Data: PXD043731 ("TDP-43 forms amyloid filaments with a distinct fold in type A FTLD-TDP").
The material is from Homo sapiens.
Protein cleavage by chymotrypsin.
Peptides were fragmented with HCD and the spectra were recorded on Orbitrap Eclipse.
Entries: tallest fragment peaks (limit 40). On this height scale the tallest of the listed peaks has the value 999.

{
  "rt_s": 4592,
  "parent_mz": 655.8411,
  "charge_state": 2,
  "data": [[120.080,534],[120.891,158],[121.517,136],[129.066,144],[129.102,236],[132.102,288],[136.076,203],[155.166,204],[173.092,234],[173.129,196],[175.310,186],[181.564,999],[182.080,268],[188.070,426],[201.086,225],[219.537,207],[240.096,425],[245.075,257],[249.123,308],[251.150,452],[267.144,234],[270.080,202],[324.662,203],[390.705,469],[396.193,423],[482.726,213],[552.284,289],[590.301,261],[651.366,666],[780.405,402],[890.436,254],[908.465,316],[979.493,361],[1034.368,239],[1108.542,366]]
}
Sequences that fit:
#1 HLPGFVEQAEAL, 99%
Chemical formula: C60H91N15O18
Calculated mass: 1309.6667 Da
Matched intensity: 42%
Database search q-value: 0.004
From protein: Peroxiredoxin-5, mitochondrial (PRDX5, P30044)
Cleavage: one end was not made by the enzyme
Marked peaks: 120.080 [imm F], 132.102 [y1], 173.092 [int AE-CO], 201.086 [int AE], 251.150 [b2], 390.705 [b7^2], 590.301 [b11^2], 651.366 [b6], 780.405 [b7], 908.465 [b8], 979.493 [b9], 1108.542 [b10]